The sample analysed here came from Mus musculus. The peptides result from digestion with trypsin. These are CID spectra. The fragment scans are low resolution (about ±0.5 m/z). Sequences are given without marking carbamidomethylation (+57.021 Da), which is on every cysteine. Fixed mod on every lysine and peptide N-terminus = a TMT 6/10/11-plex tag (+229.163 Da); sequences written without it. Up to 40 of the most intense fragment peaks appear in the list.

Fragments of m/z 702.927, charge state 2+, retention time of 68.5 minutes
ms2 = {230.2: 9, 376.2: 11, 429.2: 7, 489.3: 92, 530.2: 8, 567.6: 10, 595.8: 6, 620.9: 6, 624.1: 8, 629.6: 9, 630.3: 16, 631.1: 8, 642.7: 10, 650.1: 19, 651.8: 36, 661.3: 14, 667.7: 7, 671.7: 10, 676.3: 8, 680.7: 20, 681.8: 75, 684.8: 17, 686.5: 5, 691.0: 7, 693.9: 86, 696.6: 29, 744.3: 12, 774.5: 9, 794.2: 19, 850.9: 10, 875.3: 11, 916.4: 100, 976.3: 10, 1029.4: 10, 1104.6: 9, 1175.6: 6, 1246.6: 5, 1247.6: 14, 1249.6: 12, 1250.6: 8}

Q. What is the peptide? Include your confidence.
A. AQTTLGDLK [very strong]

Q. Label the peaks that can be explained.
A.
y1	376.2
b2	429.2
y2	489.3
b3	530.2
y4	661.3
parent-H2O 2+	693.9
b5	744.3
y5	774.5
y6	875.3
b7	916.4
b8	1029.4
y8	1104.6

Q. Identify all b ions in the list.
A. b2, b3, b5, b7 and b8.

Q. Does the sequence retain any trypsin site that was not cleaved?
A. Zero missed sites.